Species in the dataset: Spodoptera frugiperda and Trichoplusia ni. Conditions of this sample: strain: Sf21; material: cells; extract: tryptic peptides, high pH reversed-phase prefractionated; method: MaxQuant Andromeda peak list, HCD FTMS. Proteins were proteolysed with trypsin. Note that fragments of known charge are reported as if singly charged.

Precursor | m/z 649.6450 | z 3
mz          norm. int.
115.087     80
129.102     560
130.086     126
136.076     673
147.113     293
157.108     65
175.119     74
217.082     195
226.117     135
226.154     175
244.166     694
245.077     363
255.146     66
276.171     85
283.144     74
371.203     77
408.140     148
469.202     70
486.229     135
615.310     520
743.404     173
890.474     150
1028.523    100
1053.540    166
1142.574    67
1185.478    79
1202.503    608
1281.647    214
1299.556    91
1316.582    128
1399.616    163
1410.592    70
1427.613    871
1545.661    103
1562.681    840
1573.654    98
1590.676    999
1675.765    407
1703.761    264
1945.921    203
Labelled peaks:
mz,ion
147.113,y1
244.166,y2
371.203,b3
486.229,b4
1202.503,b10
1299.556,b11
1427.613,b12
1590.676,b13
1703.761,b14
129.102,y1-H2O
130.086,y1-NH3
226.154,y2-H2O
469.202,b4-NH3
1185.478,b10-NH3
1410.592,b12-NH3
1573.654,b13-NH3
1399.616,a12
1562.681,a13
1675.765,a14
217.082,internal-DE-CO
226.117,internal-PQ
245.077,internal-DE
136.076,immonium Y
Proposed peptides:
1. RVDDDEDRSNPQYIPK [0.99]
Molecular formula: C81H127N25O31
Monoisotopic mass: 1945.9130 Da
Share of listed intensity explained: 77%
Bonds covered: 8 of 15
Precursor neutral mass: 1945.913 Da